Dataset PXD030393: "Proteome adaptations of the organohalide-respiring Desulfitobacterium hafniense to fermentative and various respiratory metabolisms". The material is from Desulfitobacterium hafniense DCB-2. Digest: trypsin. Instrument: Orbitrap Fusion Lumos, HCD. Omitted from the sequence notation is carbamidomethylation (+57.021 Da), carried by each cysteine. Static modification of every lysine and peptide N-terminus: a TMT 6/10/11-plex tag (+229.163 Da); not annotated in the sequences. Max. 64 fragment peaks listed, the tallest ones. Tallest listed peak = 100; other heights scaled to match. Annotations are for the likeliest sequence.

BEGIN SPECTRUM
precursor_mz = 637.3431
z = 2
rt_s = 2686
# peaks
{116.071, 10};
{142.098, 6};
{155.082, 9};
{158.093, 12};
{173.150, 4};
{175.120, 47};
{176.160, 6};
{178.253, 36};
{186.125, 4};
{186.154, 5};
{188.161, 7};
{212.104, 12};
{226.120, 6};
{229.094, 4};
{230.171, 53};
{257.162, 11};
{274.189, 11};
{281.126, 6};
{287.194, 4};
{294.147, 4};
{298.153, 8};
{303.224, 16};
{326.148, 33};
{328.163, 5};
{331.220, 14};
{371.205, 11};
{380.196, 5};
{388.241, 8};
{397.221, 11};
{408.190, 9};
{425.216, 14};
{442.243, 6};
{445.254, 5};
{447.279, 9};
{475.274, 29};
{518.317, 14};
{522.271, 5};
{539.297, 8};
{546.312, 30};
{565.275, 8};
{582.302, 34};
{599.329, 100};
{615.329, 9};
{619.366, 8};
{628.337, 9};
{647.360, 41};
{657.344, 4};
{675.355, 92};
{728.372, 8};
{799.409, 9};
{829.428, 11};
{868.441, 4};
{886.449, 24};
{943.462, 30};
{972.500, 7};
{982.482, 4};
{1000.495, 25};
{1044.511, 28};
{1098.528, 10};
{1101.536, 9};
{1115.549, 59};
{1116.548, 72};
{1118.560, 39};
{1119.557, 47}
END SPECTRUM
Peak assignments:
mz,ion
175.120,y1 +R
274.189,y2 +V
445.254,y4 +GN
599.329,y6 +PG
728.372,y7 +E
799.409,y8 +A
943.462,y10 +GS
331.220,b1 +T
388.241,b2 +G
475.274,b3 +S
546.312,b4 +A
675.355,b5 +E
829.428,b7 +PG
886.449,b8 +G
1000.495,b9 +N
158.093,y1-NH3
257.162,y2-NH3
371.205,y3-NH3
582.302,y6-NH3
657.344,b5-H2O
868.441,b8-H2O
982.482,b9-H2O
303.224,a1
447.279,a3
518.317,a4
647.360,a5
972.500,a9
628.337,precursor-H2O++
155.082,int. PG
212.104,int. PGG
229.094,int. GGN
326.148,int. PGGN
328.163,int. GGNV
425.216,int. PGGNV
230.171,cleaved tag
ID: TGSAEPGGNVR - 99%
Modified residues: only the fixed ones
Elemental formula: C49[13C]4H89N16[15N]O19
Source protein: Peptidoglycan glycosyltransferase (Dhaf_3845, B8FS73)
Neutral mass: 1272.672 Da
Stretches of unproven order: P6-G7